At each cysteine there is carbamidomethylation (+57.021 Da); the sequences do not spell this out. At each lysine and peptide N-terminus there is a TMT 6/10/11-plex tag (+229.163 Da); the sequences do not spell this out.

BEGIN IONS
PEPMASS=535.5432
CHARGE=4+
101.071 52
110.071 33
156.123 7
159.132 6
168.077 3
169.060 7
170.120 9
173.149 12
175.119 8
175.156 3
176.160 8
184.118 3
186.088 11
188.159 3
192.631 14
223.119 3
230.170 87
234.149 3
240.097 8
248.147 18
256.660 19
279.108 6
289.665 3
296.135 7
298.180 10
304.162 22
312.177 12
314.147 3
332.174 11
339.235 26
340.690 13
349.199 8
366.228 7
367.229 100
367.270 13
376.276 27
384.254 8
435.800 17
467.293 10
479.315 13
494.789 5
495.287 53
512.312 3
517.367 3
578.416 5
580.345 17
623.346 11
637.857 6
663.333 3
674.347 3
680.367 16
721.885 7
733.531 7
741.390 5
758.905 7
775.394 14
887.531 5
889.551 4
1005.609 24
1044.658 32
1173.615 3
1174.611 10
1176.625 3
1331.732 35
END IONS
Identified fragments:
367.229  b1
230.170  intact tag
495.287  b2
101.071  imm. Q
1331.732  y8
110.071  imm. H
1044.658  y5
376.276  y1
339.235  a1
248.147  b2++
435.800  y3++
580.345  y6++
680.367  b4
340.690  b4++
367.270  y2++
479.315  y4++
312.177  b3++
186.088  QG internal
332.174  b4-NH3++
623.346  b3
467.293  a2
721.885  y9-NH3++
758.905  y10++
733.531  y2
637.857  y7++
184.118  b1++
314.147  QQG internal
Peptide call: HQQGQGDDSSHKK
Match confidence: very high
Modifications: only the fixed ones; Monoisotopic mass: 2138.1437 Da; Cleavages seen: 12 of 12; Protein: Dual specificity tyrosine-phosphorylation-regulated kinase 1A (DYRK1A, Q13627)

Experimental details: The sample material stems from Homo sapiens. The sample: material: lysate mix of HEK293, K-562, HepG2 cells and placenta; method: kinobeads pull-down, TMT labelled. The digestion used trypsin.